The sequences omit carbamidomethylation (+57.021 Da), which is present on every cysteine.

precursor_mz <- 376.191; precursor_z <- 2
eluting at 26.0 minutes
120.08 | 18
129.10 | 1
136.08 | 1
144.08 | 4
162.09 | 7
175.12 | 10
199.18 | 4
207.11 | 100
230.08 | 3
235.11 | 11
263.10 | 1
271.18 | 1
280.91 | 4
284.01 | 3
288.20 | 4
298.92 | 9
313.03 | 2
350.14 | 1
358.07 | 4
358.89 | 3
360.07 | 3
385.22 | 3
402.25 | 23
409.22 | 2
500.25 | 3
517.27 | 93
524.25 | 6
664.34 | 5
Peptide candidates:
1. SFDNIR [99%]
PTMs: none; Elemental formula: C32H50N10O11; Calculated mass: 750.3661 Da; Matched intensity: 84%; Cleavages seen: 5 of 5; Neutral mass: 750.367 Da; Order not fixed by the main ion series: none
Labelled peaks: 120.08 (Imm-F), 175.12 (y_1), 207.11 (a_2), 230.08 (int(DN)), 235.11 (b_2), 263.10 (int(FD)), 271.18 (y_2-NH3), 288.20 (y_2), 350.14 (b_3), 385.22 (y_3-NH3), 402.25 (y_3), 500.25 (y_4-NH3), 517.27 (y_4), 664.34 (y_5)

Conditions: The sample under study is from Homo sapiens. Digested with trypsin. Fragmented by HCD.